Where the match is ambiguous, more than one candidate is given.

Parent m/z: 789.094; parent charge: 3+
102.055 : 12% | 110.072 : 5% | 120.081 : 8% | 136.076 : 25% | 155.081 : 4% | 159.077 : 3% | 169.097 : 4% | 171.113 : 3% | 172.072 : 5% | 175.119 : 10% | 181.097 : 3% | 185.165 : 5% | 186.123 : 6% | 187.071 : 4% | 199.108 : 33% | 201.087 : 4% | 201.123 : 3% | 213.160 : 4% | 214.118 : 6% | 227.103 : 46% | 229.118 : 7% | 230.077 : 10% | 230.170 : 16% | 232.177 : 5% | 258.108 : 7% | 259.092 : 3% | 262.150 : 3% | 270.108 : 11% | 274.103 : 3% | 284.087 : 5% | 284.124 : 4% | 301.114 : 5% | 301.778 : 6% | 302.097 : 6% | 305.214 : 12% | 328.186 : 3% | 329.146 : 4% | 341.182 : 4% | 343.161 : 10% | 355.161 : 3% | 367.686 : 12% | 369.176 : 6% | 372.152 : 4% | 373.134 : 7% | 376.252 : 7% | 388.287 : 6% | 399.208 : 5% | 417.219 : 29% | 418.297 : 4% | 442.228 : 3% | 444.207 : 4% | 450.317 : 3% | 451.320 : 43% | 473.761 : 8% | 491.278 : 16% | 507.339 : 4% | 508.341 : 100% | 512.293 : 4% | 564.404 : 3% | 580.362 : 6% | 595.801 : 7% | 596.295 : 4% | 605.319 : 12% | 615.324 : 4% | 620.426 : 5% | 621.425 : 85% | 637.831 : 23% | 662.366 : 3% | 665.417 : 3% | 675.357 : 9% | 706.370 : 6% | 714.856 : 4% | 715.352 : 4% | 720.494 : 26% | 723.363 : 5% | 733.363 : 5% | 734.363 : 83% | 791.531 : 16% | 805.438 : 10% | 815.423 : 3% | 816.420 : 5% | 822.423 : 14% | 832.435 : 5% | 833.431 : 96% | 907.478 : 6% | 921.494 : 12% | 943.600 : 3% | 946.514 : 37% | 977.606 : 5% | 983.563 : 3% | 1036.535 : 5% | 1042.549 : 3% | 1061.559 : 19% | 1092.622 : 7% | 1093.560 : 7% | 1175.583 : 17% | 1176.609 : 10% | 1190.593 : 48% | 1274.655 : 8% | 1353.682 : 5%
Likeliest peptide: (+304.21)-ADNEVIDNVNGEAVIGK(+304.21) (90%)
Chemical formula: C89[13C]14H171N23[15N]4O35
Calculated monoisotopic mass: 2364.2782 Da
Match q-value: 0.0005
Measured neutral mass: 2364.260 Da
Residues the ladder does not order: D7-N8, N10-E12
Peak labels: 102.055 immonium E; 159.077 internal GE-28; 171.113 internal AV; 172.072 internal NG; 185.165 internal VI-28; 186.123 internal NV-28; 187.071 internal GE; 201.087 internal EA; 201.123 internal EV-28; 213.160 internal VI; 214.118 internal NV; 229.118 internal EV; 230.077 internal DN; 258.108 internal GEA; 301.114 internal NGE; 305.214 tag ion; 328.186 internal VID; 329.146 internal DNV; 343.161 internal NEV; 372.152 internal NGEA; 376.252 b1; 442.228 internal VIDN; 451.320 y1; 491.278 b2; 508.341 y2; 605.319 b3; 621.425 y3; 706.370 a4; 720.494 y4; 734.363 b4; 791.531 y5; 805.438 a5; 815.423 b5-18; 833.431 b5; 946.514 b6; 1175.583 b8; 1274.655 b9

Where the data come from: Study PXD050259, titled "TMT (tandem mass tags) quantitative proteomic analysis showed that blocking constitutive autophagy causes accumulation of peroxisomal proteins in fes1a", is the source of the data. Biological source: Arabidopsis thaliana. Enzymatic digestion was performed using trypsin. Spectra were acquired by HCD fragmentation; the instrument was Q Exactive HF.